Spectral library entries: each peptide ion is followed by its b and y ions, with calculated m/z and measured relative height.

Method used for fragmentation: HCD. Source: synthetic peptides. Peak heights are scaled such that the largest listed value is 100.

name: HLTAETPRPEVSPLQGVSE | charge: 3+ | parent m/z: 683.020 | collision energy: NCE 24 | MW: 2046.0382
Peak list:
    148.060; 10.22 (y1)
    235.092; 71.48 (y2)
    251.150; 12.41 (b2)
    327.166; 0.80 (b6^2+)
    334.161; 2.29 (y3)
    352.198; 1.58 (b3)
    391.182; 6.67 (y4)
    423.235; 0.93 (b4)
    453.743; 1.71 (b8^2+)
    519.241; 5.41 (y5)
    552.278; 2.73 (b5)
    566.791; 1.37 (b10^2+)
    616.325; 10.00 (b11^2+)
    632.325; 0.24 (y6)
    653.325; 2.28 (b6)
    659.841; 29.83 (b12^2+)
    708.367; 1.50 (b13^2+)
    729.378; 3.24 (y7)
    764.910; 36.30 (b14^2+)
    816.410; 1.40 (y8)
    828.939; 40.82 (b15^2+)
    848.431; 3.68 (y16^2+)
    857.450; 100.00 (b16^2+)
    906.479; 0.53 (b8)
    906.984; 63.09 (b17^2+)
    950.500; 4.53 (b18^2+)
    1231.643; 0.58 (b11)
    1318.675; 1.29 (b12)
    1528.812; 0.32 (b14)

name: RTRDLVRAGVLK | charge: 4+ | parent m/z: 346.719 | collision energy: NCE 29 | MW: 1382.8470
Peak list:
    147.113; 46.17 (y1)
    207.632; 6.48 (b3^2+)
    260.197; 9.57 (y2)
    265.146; 35.60 (b4^2+)
    299.851; 8.26 (b7^3+)
    321.688; 10.86 (b5^2+)
    342.537; 64.84 (b9^3+)
    359.265; 3.36 (y3)
    371.222; 8.68 (b6^2+)
    371.750; 6.12 (y7^2+)
    375.560; 100.00 (b10^3+)
    409.923; 2.03 (y11^3+)
    413.254; 74.71 (b11^3+)
    414.257; 4.15 (b3)
    416.287; 3.95 (y4)
    428.292; 5.05 (y8^2+)
    484.791; 2.64 (b8^2+)
    485.806; 2.65 (y9^2+)
    487.324; 2.01 (y5)
    513.302; 24.02 (b9^2+)
    529.284; 2.08 (b4)
    562.836; 51.90 (b10^2+)
    619.378; 1.75 (b11^2+)

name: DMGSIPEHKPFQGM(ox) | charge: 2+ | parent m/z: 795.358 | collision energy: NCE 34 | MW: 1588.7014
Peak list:
    166.053; 26.71 (y1)
    223.075; 22.17 (y2)
    247.075; 97.80 (b2)
    304.096; 71.88 (b3)
    351.133; 12.92 (y3)
    391.128; 100.00 (b4)
    430.708; 9.04 (y7^2+)
    498.202; 4.76 (y4)
    504.212; 7.05 (b5)
    543.755; 66.21 (y9^2+)
    595.254; 99.17 (y5)
    600.298; 6.36 (y10^2+)
    672.324; 6.77 (y12^2+)
    723.349; 31.18 (y6)
    860.408; 25.73 (y7)
    867.367; 4.79 (b8)
    989.451; 5.75 (y8)
    995.461; 9.35 (b9)
    1086.504; 89.70 (y9)
    1092.514; 3.67 (b10)
    1199.588; 3.41 (y10)
    1239.583; 4.13 (b11)

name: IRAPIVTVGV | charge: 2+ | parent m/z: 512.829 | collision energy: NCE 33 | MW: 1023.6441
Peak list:
    118.086; 60.89 (y1)
    175.108; 62.50 (y2)
    274.176; 11.19 (y3)
    376.245; 12.34 (b7^2+)
    551.366; 38.28 (b5)
    650.435; 61.23 (b6)
    751.482; 100.00 (b7)
    850.551; 26.32 (b8)
    907.572; 30.57 (b9)

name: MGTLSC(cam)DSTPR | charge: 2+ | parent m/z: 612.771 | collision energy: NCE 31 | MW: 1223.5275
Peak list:
    175.119; 17.07 (y1)
    189.069; 14.17 (b2)
    272.172; 11.05 (y2)
    290.117; 24.99 (b3)
    368.158; 4.11 (y6^2+)
    373.219; 3.59 (y3)
    460.251; 24.27 (y4)
    468.216; 4.29 (y8^2+)
    518.740; 4.03 (y9^2+)
    575.278; 20.03 (y5)
    735.309; 44.29 (y6)
    822.341; 100.00 (y7)
    935.425; 34.03 (y8)
    1036.473; 10.81 (y9)
    1093.494; 21.79 (y10)

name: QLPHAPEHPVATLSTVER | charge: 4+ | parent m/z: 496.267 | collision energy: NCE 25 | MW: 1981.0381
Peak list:
    175.119; 9.70 (y1)
    202.119; 3.55 (y3^2+)
    238.634; 1.52 (b4^2+)
    242.150; 15.11 (b2)
    252.642; 10.30 (y4^2+)
    274.153; 1.66 (b5^2+)
    296.158; 9.53 (y5^2+)
    304.156; 41.50 (b8^3+)
    304.162; 41.50 (y2)
    387.201; 9.25 (b7^2+)
    393.209; 2.61 (b11^3+)
    403.224; 64.45 (y7^2+)
    403.230; 64.45 (y3)
    426.891; 2.39 (b12^3+)
    455.730; 5.69 (b8^2+)
    476.262; 2.01 (b4)
    504.278; 69.92 (y4)
    536.803; 11.08 (y10^2+)
    547.299; 3.41 (b5)
    553.791; 5.51 (b10^2+)
    580.972; 15.54 (y16^3+)
    589.309; 21.34 (b11^2+)
    591.310; 100.00 (y5)
    639.833; 51.66 (b12^2+)
    696.375; 12.44 (b13^2+)
    704.394; 7.46 (y6)
    718.381; 10.49 (y13^2+)
    739.891; 7.97 (b14^2+)
    753.899; 3.14 (y14^2+)
    773.394; 2.81 (b7)
    805.441; 5.67 (y7)
    876.479; 14.84 (y8)
    910.453; 6.87 (b8)

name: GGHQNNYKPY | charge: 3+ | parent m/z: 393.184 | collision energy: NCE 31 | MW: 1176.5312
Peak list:
    115.050; 1.24 (b2)
    182.081; 10.72 (y1)
    252.109; 14.59 (b3)
    279.134; 100.00 (y2)
    380.168; 16.02 (b4)
    407.229; 22.40 (y3)
    494.211; 10.39 (b5)
    570.292; 3.92 (y4)
    608.254; 2.64 (b6)
    771.317; 1.35 (b7)

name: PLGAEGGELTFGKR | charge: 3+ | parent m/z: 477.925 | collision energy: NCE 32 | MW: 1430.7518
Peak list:
    175.119; 28.74 (y1)
    211.144; 32.57 (b2)
    254.156; 9.48 (y4^2+)
    268.166; 13.35 (b3)
    304.679; 20.39 (y5^2+)
    339.203; 8.44 (b4)
    360.235; 51.27 (y3)
    361.221; 26.88 (y6^2+)
    468.245; 16.15 (b5)
    482.764; 27.39 (y9^2+)
    507.304; 75.78 (y4)
    547.285; 20.34 (y10^2+)
    582.288; 14.99 (b7)
    608.352; 100.00 (y5)
    611.315; 78.17 (y12^2+)
    667.857; 27.44 (y13^2+)
    711.331; 39.01 (b8)
    721.436; 40.09 (y6)
    850.478; 9.11 (y7)
    907.500; 17.25 (y8)
    964.521; 37.96 (y9)
    1093.564; 10.42 (y10)

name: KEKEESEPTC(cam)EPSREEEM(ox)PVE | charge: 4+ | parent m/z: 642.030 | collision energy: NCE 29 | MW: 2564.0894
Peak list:
    148.060; 77.10 (y1)
    247.129; 5.02 (y2)
    258.145; 4.82 (b2)
    344.182; 27.29 (y3)
    430.703; 12.54 (b7^2+)
    479.230; 8.43 (b8^2+)
    529.754; 21.84 (b9^2+)
    609.769; 33.50 (y10^2+)
    649.286; 15.15 (b16^3+)
    674.290; 47.51 (y11^2+)
    692.301; 93.75 (b17^3+)
    731.357; 6.77 (b6)
    741.312; 83.94 (b18^3+)
    766.333; 10.61 (b13^2+)
    844.383; 9.25 (b14^2+)
    860.400; 100.00 (b7)
    973.426; 8.66 (b16^2+)
    1037.947; 41.14 (b17^2+)
    1058.500; 7.70 (b9)
    1111.465; 11.12 (b18^2+)

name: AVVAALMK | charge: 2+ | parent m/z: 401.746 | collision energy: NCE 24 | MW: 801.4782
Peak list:
    147.113; 2.57 (y1)
    171.113; 43.46 (b2)
    267.159; 0.05 (y5^2+)
    270.181; 4.62 (b3)
    278.153; 9.69 (y2)
    316.694; 7.39 (y6^2+)
    341.218; 0.88 (b4)
    366.228; 1.64 (y7^2+)
    391.237; 4.76 (y3)
    412.255; 0.39 (b5)
    462.274; 11.65 (y4)
    525.340; 0.30 (b6)
    533.312; 33.45 (y5)
    632.380; 100.00 (y6)
    731.448; 2.17 (y7)

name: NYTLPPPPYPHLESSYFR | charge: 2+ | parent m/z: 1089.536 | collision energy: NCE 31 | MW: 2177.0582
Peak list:
    175.119; 3.07 (y1)
    278.114; 39.16 (b2)
    322.187; 0.63 (y2)
    379.161; 19.47 (b3)
    492.245; 1.15 (b4)
    568.280; 8.15 (y9^2+)
    572.283; 2.02 (y4)
    589.298; 1.58 (b5)
    649.812; 1.49 (y10^2+)
    659.315; 6.76 (y5)
    686.351; 0.82 (b6)
    698.338; 7.77 (y11^2+)
    746.865; 100.00 (y12^2+)
    788.357; 3.48 (y6)
    795.391; 52.64 (y13^2+)
    843.917; 89.99 (y14^2+)
    901.441; 3.93 (y7)
    1038.500; 2.21 (y8)
    1135.553; 20.03 (y9)
    1298.616; 3.39 (y10)
    1395.669; 16.19 (y11)
    1492.722; 32.03 (y12)
    1589.775; 28.39 (y13)
    1686.828; 61.23 (y14)
    1799.911; 0.90 (y15)
    1900.959; 0.55 (y16)

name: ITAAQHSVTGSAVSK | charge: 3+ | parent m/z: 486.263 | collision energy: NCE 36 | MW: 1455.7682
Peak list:
    147.113; 37.74 (y1)
    215.139; 26.27 (b2)
    234.145; 100.00 (y2)
    333.213; 21.72 (y3)
    404.250; 9.92 (y4)
    486.759; 33.69 (y10^2+)
    548.304; 22.56 (y6)
    586.307; 11.87 (y12^2+)
    621.826; 16.33 (y13^2+)
    649.352; 36.43 (y7)
    672.349; 15.19 (y14^2+)
    748.420; 20.32 (y8)
    835.452; 57.28 (y9)
    972.511; 35.33 (y10)
    1100.569; 3.99 (y11)

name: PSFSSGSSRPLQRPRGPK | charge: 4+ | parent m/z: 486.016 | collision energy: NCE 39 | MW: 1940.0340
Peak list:
    147.113; 10.91 (y1)
    153.101; 3.17 (y4^3+)
    185.092; 18.87 (b2)
    244.166; 3.47 (y2)
    301.187; 6.71 (y3)
    479.280; 3.54 (y13^3+)
    508.290; 5.89 (y14^3+)
    524.822; 7.76 (y9^2+)
    537.301; 35.91 (y15^3+)
    554.341; 6.98 (y5)
    566.633; 6.77 (b16^3+)
    586.324; 45.65 (y16^3+)
    615.334; 100.00 (y17^3+)
    718.416; 7.70 (y13^2+)
    761.932; 10.74 (y14^2+)
    805.448; 29.83 (y15^2+)

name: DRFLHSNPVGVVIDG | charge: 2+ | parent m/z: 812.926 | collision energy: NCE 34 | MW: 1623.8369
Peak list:
    191.066; 5.07 (y2)
    272.135; 2.05 (b2)
    304.150; 4.71 (y3)
    403.219; 1.70 (y4)
    419.204; 1.87 (b3)
    435.714; 92.14 (b7^2+)
    484.241; 34.89 (b8^2+)
    532.288; 7.21 (b4)
    533.775; 23.84 (b9^2+)
    562.286; 100.00 (b10^2+)
    603.828; 1.17 (y12^2+)
    611.820; 43.09 (b11^2+)
    661.354; 8.67 (b12^2+)
    669.347; 10.25 (b5)
    755.412; 1.80 (y14^2+)
    756.379; 5.34 (b6)
    870.422; 33.45 (b7)
    967.474; 1.33 (b8)
    1066.543; 4.50 (b9)
    1123.564; 10.06 (b10)
    1222.633; 7.64 (b11)
    1321.701; 5.15 (b12)